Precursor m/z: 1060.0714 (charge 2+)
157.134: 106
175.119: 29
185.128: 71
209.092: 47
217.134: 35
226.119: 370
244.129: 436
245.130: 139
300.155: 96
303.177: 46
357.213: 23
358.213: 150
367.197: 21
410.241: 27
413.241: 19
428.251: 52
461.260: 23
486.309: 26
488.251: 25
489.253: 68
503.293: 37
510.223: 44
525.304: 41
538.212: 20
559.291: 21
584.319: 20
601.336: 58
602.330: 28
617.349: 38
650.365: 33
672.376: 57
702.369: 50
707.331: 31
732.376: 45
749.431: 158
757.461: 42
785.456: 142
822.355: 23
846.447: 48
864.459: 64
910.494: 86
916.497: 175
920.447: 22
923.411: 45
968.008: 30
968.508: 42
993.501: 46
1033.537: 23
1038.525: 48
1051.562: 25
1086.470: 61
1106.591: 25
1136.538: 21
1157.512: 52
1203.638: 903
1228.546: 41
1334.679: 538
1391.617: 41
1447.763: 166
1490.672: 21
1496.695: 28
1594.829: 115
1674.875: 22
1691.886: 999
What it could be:
1. AIDKPFIMPIEDVFSIAGR, secure
Modifications: none; Calculated monoisotopic mass: 2118.1183 Da; Matched intensity: 80%; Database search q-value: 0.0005
Fragment annotation:
1691.886: y15
1203.638: y11
1334.679: y12
244.129: int DK
916.497: b8
1447.763: y13
749.431: y7
358.213: int PFI
785.456: b7
245.130: int PF
1594.829: y14
157.134: a2
300.155: b3
910.494: y16 2+
185.128: b2
489.253: int PFIM
864.459: y8
672.376: b6
428.251: b4
846.447: y15 2+
303.177: y3
993.501: y9
757.461: a7
968.508: y17 2+ 13C
525.304: b5
503.293: y5
217.134: int PF-CO
650.365: y6
968.008: y17 2+
175.119: y1
410.241: b4-H2O
486.309: int KPFI
488.251: y9-H2O 2+
1051.562: parent-NH3 2+
1106.591: y10
357.213: int IDK

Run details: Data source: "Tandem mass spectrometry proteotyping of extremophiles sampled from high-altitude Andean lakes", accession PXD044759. Sample details: organism: unclassified Chromatiaceae bacterium; strain: isolate SS13; material: cells. The digestion used trypsin. The instrument was Q Exactive HF.